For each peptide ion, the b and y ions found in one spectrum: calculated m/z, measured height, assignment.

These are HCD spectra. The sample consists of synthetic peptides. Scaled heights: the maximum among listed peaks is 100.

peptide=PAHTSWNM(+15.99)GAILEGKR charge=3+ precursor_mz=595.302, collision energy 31
169.10	8	b2
175.12	23	y1
301.68	12	y5++
303.21	2	y2
306.16	10	b3
340.66	2	b6++
358.23	10	y6++
360.24	30	y3
393.75	4	y7++
397.68	20	b7++
407.20	6	b4
422.26	6	y8++
471.20	17	b8++
489.28	47	y4
494.24	10	b5
495.77	11	y9++
499.71	26	b9++
535.23	16	b10++
552.80	8	y10++
591.77	2	b11++
602.36	100	y5
645.83	3	y11++
680.32	7	b6
689.35	6	y12++
715.45	80	y6
739.87	14	y13++
786.48	19	y7
794.36	17	b7
808.40	7	y14++
843.50	48	y8
843.92	3	y15++
990.54	5	y9
998.41	5	b9
1069.45	16	b10
1104.58	2	y10
1182.54	3	b11

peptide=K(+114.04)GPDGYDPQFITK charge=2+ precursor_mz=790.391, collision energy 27
147.11	10	y1
248.16	32	y2
300.17	29	b2
361.24	13	y3
512.25	23	b4
610.27	9	b10++
640.81	24	y11++
732.33	12	b6
733.42	100	y6
847.36	44	b7
1011.51	8	y8
1068.54	30	y9
1183.56	12	y10
1219.54	13	b10
1280.62	59	y11
1332.62	21	b11
1337.64	30	y12

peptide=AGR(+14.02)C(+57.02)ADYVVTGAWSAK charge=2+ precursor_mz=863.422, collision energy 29
147.11	21	y1
218.15	26	y2
305.18	72	y3
491.26	58	y4
554.27	16	b10++
582.78	25	b11++
618.30	52	b12++
619.32	18	y6
645.28	96	b6
711.34	23	b13++
720.37	53	y7
819.44	25	y8
907.41	23	b8
1006.48	100	b9
1081.57	24	y10
1107.53	17	b10
1235.58	100	b12
1421.66	68	b13

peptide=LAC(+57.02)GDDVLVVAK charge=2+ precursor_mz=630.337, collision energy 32
147.11	24	y1
185.13	48	b2
218.15	52	y2
317.22	57	y3
345.16	19	b3
416.29	36	y4
529.37	38	y5
538.28	70	y10++
573.79	5	y11++
628.44	22	y6
731.30	9	b7
743.47	27	y7
844.39	6	b8
858.49	28	y8
915.51	100	y9
1075.55	66	y10
1146.58	28	y11

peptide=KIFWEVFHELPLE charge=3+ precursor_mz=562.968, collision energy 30
148.06	67	y1
242.19	2	b2
261.14	5	y2
358.20	6	y3
389.25	2	b3
544.29	8	b8++
575.33	1	b4
608.81	63	b9++
665.35	100	b10++
704.38	2	b5
713.88	36	b11++
770.42	14	b12++
803.45	2	b6
950.51	2	b7
1087.57	1	b8
1216.61	2	b9
1329.70	3	b10

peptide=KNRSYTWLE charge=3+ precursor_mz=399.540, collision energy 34
148.06	100	y1
261.14	6	y2
325.17	3	b5++
375.70	11	b6++
399.25	5	b3
468.74	20	b7++
486.28	2	b4
525.28	2	b8++
649.34	7	b5
750.39	8	b6
936.47	6	b7

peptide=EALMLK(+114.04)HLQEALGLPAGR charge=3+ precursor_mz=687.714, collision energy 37
175.12	18	y1
200.62	9	y4++
201.09	53	b2
232.14	5	y2
303.18	6	y3
314.17	24	b3
400.23	91	y4
445.21	4	b4
513.31	13	y5
558.30	2	b5
570.34	100	y6
589.82	2	b9++
631.35	15	y12++
654.34	4	b10++
683.42	53	y7
752.42	15	y13++
754.46	42	y8
800.43	3	b6
808.97	7	y14++
874.49	12	y15++
883.50	35	y9
931.03	3	y16++
937.49	3	b7
966.55	3	y17++
1011.56	36	y10
1124.64	30	y11
1178.64	4	b9
1261.70	21	y12

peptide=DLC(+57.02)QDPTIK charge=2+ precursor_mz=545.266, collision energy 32
147.11	20	y1
229.12	23	b2
260.20	12	y2
361.24	6	y3
389.15	12	b3
431.21	30	y7++
458.30	100	y4
517.21	2	b4
573.32	27	y5
632.23	3	b5
701.38	33	y6
861.41	83	y7

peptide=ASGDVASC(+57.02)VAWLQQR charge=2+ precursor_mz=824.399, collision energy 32
159.08	12	b2
175.12	13	y1
216.10	2	b3
303.18	15	y2
331.12	49	b4
430.19	25	b5
431.24	33	y3
501.23	11	b6
544.32	48	y4
588.26	4	b7
730.40	59	y5
748.29	5	b8
801.44	77	y6
847.36	4	b9
900.51	38	y7
918.40	3	b10
1060.54	45	y8
1104.48	2	b11
1147.57	100	y9
1218.60	96	y10
1317.67	9	y11
1432.70	1	y12
1489.72	2	y13

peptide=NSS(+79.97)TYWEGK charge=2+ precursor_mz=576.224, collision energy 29
147.11	22	y1
202.08	5	b2
204.13	100	y2
333.18	60	y3
519.26	98	y4
682.32	96	y5
783.37	85	y6
1037.40	9	y8

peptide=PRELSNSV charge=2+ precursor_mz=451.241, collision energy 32
118.09	32	y1
205.12	39	y2
248.65	4	b4++
254.16	15	b2
292.16	9	b5++
349.19	11	b6++
383.20	15	b3
392.70	11	b7++
496.29	30	b4
583.32	43	b5
697.36	100	b6
784.39	28	b7
804.42	2	y7

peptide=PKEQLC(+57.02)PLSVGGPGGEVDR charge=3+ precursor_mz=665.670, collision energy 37
175.12	35	y1
195.11	2	y3++
226.15	9	b2
288.14	1	y5++
290.15	4	y2
298.67	2	b5++
355.20	2	b3
365.18	40	y7++
378.69	2	b6++
389.21	12	y3
393.69	5	y8++
422.20	2	y9++
427.22	4	b7++
483.26	3	b4
518.26	6	y4
527.27	4	b9++
575.28	17	y5
596.34	6	b5
632.30	48	y6
729.35	35	y7
756.37	24	b6
786.37	23	y8
843.40	100	y9
853.42	2	b7
942.46	21	y10
966.51	3	b8
1029.50	35	y11
1053.54	6	b9
1142.58	2	y12
1152.61	1	b10
1239.63	3	y13
1266.65	1	b12